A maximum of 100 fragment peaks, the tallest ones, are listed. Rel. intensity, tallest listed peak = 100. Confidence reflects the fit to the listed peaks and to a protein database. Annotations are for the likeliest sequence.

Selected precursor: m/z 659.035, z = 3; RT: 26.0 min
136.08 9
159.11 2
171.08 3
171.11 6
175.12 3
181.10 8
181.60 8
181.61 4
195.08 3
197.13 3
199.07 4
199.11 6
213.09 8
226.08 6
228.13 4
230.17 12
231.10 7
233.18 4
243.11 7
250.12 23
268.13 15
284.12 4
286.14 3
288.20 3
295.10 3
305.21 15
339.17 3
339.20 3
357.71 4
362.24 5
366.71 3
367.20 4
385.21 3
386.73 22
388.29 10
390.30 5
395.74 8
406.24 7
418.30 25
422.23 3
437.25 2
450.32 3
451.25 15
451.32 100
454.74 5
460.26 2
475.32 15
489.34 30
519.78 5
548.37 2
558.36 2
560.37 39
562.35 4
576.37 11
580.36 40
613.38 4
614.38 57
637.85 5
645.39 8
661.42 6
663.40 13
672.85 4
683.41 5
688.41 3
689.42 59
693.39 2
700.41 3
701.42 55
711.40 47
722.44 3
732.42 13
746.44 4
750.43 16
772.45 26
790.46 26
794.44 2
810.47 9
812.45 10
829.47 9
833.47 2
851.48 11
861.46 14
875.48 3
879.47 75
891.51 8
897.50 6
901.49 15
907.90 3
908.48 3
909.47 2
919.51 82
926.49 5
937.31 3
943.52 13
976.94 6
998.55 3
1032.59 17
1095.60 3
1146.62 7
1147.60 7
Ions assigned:
m/z 451.32: y1
m/z 614.38: y2
m/z 701.42: y3
m/z 829.47: y4
m/z 943.52: y5
m/z 418.30: b1
m/z 489.34: b2
m/z 560.37: b3
m/z 689.42: b4
m/z 790.46: b5
m/z 919.51: b6
m/z 1032.59: b7
m/z 683.41: y3-H2O
m/z 812.45: y4-NH3
m/z 406.24: y4-H2O 2+
m/z 926.49: y5-NH3
m/z 772.45: b5-H2O
m/z 901.49: b6-H2O
m/z 390.30: a1
m/z 661.42: a4
m/z 891.51: a6
m/z 213.09: internal ET-H2O
m/z 228.13: internal LN
m/z 231.10: internal ET
m/z 243.11: internal NQ
m/z 136.08: immonium Y
m/z 305.21: tag ion
Call: [TMTpro]-IAAETELNQSYK[TMTpro]
Assignment confidence: 90%
Chemical formula: C75[13C]14H145N17[15N]4O28
Matched intensity: 53%
Cleavages seen: 11 of 11
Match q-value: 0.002
Protein's organism: Mus musculus
Order not shown by the fragments: none

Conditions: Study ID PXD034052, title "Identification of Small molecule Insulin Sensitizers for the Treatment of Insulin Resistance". Origin (species): Mus musculus. Experimental condition: multiplex: pooled TMTpro-16plex channels of mixed experimental conditions. Cleavage enzyme: trypsin. MS instrument: Orbitrap Eclipse | fragmentation: HCD.